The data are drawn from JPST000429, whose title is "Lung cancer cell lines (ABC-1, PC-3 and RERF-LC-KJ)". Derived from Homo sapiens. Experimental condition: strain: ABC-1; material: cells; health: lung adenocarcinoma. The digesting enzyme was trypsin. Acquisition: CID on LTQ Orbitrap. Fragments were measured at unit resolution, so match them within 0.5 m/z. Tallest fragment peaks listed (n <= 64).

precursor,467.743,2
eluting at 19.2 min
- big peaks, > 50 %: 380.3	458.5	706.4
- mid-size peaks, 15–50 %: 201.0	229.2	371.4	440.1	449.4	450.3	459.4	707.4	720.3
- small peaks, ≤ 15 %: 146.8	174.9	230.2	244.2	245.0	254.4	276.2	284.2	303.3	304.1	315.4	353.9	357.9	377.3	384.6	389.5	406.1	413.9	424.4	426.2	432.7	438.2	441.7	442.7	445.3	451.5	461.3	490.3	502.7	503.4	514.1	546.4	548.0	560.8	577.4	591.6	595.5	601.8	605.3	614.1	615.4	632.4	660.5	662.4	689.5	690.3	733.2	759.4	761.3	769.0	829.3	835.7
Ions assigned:
276.2,y2 +EK
389.5,y3 +L
577.4,y5 +TS
706.4,y6 +E
229.2,b2 +DL
546.4,b5 +ETS
371.4,y3-H2O
201.0,a2
458.5,prec-H2O++
707.4,y6 iso1
Peptide candidates:
#1 DLETSLEK | 95%
Cleavages seen: 4 of 7; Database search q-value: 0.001; Source protein: Disintegrin and metalloproteinase domain-containing protein 12 (ADAM12, O43184); Organism: Homo sapiens